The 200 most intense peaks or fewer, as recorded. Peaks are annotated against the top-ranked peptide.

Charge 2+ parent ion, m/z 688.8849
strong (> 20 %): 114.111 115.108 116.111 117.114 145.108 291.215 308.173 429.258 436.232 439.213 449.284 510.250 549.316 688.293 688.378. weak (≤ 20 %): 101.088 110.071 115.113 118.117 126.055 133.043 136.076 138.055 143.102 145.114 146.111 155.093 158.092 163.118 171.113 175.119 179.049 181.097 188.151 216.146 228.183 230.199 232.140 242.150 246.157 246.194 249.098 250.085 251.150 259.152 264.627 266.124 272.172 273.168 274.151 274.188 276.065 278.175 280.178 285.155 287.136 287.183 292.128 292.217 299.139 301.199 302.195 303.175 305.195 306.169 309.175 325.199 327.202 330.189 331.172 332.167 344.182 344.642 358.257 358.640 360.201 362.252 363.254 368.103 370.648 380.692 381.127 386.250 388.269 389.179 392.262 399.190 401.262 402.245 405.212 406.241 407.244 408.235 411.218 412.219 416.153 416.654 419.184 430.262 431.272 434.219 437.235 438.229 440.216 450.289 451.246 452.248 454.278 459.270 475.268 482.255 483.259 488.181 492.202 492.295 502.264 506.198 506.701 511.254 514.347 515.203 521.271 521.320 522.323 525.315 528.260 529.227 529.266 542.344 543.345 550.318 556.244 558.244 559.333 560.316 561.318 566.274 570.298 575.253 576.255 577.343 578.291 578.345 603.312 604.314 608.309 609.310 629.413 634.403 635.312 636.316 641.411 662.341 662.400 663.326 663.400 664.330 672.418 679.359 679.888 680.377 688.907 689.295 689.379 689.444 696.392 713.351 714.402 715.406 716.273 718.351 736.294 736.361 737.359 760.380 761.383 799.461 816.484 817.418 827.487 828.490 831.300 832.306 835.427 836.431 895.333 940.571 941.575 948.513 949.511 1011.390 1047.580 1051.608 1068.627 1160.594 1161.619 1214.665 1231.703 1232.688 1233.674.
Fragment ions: {"291.215": "y1", "406.241": "y2", "521.271": "y3", "578.291": "y4", "635.312": "y5", "736.361": "y6", "835.427": "y7", "948.513": "y8", "1047.580": "y9", "1161.619": "y10", "216.146": "b1", "330.189": "b2", "429.258": "b3", "542.344": "b4", "641.411": "b5", "274.188": "y1-NH3", "718.351": "y6-H2O", "817.418": "y7-H2O", "525.315": "b4-NH3", "188.151": "a1", "302.195": "a2", "401.262": "a3", "514.347": "a4", "680.377": "prec-NH3 2+", "327.202": "int. NVI", "145.108": "intact tag", "114.111": "tag reporter", "115.108": "tag reporter", "115.113": "tag reporter", "116.111": "tag reporter", "117.114": "tag reporter", "118.117": "tag reporter isotope", "146.111": "intact tag isotope", "292.217": "y1 isotope", "407.244": "y2 isotope", "430.262": "b3 isotope", "543.345": "b4 isotope", "636.316": "y5 isotope", "737.359": "y6 isotope", "836.431": "y7 isotope", "949.511": "y8 isotope"}
Best hit: [iTRAQ4plex]-ANVIVTGGDDK[iTRAQ4plex] (99%)
Mods: an iTRAQ 4-plex tag on the N-terminus and an iTRAQ 4-plex tag on K11; Formula: C53[13C]6H101N15[15N]2O20; Calculated mass: 1375.7551 Da; Share of listed intensity explained: 44%; Bond coverage: 10 of 10; From protein: WD repeat-containing protein 64 (Wdr64, Q9D565); Location: 335-345; Taxon: Mus musculus

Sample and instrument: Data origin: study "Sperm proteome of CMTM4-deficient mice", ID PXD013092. Sample from Mus musculus. Sample conditions: material: sperm; itraq mix: Cmtm4 knockout and wild type. Digestion of the proteins employed trypsin. Mass spectrometer: Q Exactive.